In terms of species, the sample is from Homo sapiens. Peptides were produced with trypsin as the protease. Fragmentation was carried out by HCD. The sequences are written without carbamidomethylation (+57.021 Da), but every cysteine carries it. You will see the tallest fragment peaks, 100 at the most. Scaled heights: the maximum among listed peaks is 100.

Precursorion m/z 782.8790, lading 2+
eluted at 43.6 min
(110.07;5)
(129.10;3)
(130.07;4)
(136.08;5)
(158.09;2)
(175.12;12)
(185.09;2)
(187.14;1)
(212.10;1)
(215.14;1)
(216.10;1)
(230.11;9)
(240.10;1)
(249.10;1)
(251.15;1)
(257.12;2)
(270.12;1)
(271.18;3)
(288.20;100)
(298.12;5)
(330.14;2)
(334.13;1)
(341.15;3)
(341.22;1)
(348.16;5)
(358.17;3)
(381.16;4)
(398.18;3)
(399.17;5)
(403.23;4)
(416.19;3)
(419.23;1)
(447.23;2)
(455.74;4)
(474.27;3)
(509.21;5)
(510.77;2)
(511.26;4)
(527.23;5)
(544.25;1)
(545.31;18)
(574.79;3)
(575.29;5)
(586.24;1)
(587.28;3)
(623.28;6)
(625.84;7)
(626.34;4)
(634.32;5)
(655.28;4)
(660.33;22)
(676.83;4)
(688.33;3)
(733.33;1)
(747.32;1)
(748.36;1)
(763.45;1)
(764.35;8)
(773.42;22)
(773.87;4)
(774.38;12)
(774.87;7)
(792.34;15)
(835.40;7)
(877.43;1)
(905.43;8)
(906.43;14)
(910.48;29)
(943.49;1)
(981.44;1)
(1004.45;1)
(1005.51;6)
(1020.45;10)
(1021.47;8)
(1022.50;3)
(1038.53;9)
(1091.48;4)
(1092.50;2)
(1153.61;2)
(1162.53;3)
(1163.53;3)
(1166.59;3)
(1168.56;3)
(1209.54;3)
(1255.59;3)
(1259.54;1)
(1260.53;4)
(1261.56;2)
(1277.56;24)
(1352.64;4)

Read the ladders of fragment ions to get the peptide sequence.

Precursor m/z 782.8790, charge 2+, neutral mass 1563.743 Da.

y series | from C-terminus | start H2O + H+ (19.018):
y1 175.12: +156.10 = R
y2 288.20: +113.08 = L/I
y3 403.23: +115.03 = D
y4 474.27: +71.04 = A
y5 545.31: +71.04 = A
y6 660.33: +115.02 = D
y7 773.42: +113.09 = L/I
y8 910.48: +137.06 = H
y9 1038.53: +128.05 = Q
y10 1166.59: +128.06 = Q
Last y -> MH+ (whole peptide): 398.16 = an unresolved gap

Start at 1.007 (a proton) and follow the b series from the N-terminus:
b ion 298.12: +297.11 = an unresolved gap
b ion 399.17: +101.05 = T
b ion 527.23: +128.06 = Q
b ion 655.28: +128.05 = Q
b ion 792.34: +137.06 = H
b ion 905.43: +113.09 = L/I
b ion 1020.45: +115.02 = D
b ion 1091.48: +71.03 = A
b ion 1162.53: +71.05 = A
b ion 1277.56: +115.03 = D
Last b ion to MH+ minus water: 269.18 = possibly L/I + R

Reading, N- to C-terminus: [297.11 Da]TQQHLDAADLR (unresolved stretches are given as masses). Each L may be isoleucine.

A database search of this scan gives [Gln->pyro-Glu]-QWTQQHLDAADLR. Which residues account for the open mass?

297.11 Da is [Gln->pyro-Glu]-QW, whose residues add up to 297.111.
Whole peptide: calculated 1563.743 Da, measured 1563.743.

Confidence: 99%
Marked peaks: {"110.07": "imm H", "158.09": "y1-NH3", "175.12": "y1", "212.10": "internal-TQ-H2O", "230.11": "internal-TQ", "251.15": "internal-HL", "257.12": "internal-QQ", "270.12": "a2", "271.18": "y2-NH3", "288.20": "y2", "298.12": "b2", "358.17": "internal-TQQ", "381.16": "b3-H2O", "398.18": "internal-WTQ-H2O", "399.17": "b3", "403.23": "y3", "416.19": "internal-WTQ", "447.23": "y8-NH3^2", "455.74": "y8^2", "474.27": "y4", "509.21": "b4-H2O", "510.77": "y9-H2O^2", "511.26": "y9-NH3^2", "527.23": "b4", "544.25": "internal-WTQQ", "545.31": "y5", "574.79": "y10-H2O^2", "575.29": "y10-NH3^2", "634.32": "y11^2", "655.28": "b5", "660.33": "y6", "764.35": "a6", "773.42": "y7", "773.87": "p-H2O^2", "792.34": "b6", "877.43": "a7", "905.43": "b7", "910.48": "y8", "1020.45": "b8", "1038.53": "y9", "1091.48": "b9", "1162.53": "b10", "1166.59": "y10", "1259.54": "b11-H2O", "1260.53": "b11-NH3", "1277.56": "b11"}